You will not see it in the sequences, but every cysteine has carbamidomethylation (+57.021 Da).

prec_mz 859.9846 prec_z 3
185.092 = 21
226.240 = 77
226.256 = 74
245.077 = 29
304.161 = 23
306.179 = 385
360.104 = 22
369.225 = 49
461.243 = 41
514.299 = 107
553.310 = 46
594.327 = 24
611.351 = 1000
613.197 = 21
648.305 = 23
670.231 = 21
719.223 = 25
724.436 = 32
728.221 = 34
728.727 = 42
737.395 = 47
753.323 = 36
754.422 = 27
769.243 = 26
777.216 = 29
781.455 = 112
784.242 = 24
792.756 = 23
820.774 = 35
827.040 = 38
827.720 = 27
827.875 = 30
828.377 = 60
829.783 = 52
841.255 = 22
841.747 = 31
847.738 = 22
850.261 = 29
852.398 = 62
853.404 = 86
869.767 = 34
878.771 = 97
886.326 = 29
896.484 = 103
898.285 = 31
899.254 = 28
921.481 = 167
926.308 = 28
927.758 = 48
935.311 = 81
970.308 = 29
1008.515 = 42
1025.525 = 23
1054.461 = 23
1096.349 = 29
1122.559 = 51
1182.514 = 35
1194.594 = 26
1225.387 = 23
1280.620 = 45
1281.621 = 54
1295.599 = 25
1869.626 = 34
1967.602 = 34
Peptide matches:
- KDGES[Phospho]GDES[Phospho]EEDDEDGLPPLER, confident, 99%
Modified residues: phosphorylation on S5 and phosphorylation on S9; Elemental formula: C96H150N26O53P2; Share of listed intensity explained: 61%; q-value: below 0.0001; Precursor neutral mass: 2576.932 Da; Order not fixed by the main ion series: K1-D7, S9-D13, P19-L20, E21-R22
Peak annotations: 245.077 int. DE, 304.161 y2, 306.179 y5^2+, 360.104 int. EDD, 514.299 y4, 594.327 y5-NH3, 611.351 y5, 613.197 b11-H3PO4^2+, 724.436 y6, 728.221 b13-H3PO4^2+, 728.727 b13-H3PO4^2+ isotope, 769.243 b7, 777.216 b13^2+, 781.455 y7, 792.756 b14-H3PO4^2+, 850.261 b15-H3PO4^2+, 878.771 b16-H3PO4^2+, 896.484 y8, 898.285 b8, 899.254 b15^2+, 927.758 b16^2+, 935.311 b17-H3PO4^2+, 1025.525 y9, 1096.349 b10-H3PO4, 1225.387 b11-H3PO4, 1869.626 b17-H3PO4, 1967.602 b17

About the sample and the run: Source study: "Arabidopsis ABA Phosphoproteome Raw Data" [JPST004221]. Biological source: Arabidopsis thaliana. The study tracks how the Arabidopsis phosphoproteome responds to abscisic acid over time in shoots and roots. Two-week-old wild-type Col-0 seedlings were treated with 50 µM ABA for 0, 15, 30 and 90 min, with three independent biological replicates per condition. Conditions of this sample: strain: Col-0; genotype: wild type; material: root; treatment: abscisic acid (ABA); dose: 50 µM; time: 0 min; extract: phosphopeptide enrichment (HAMMOC). The proteins underwent trypsin digestion. The fragmentation method was HCD, and the measurements were made on Q Exactive.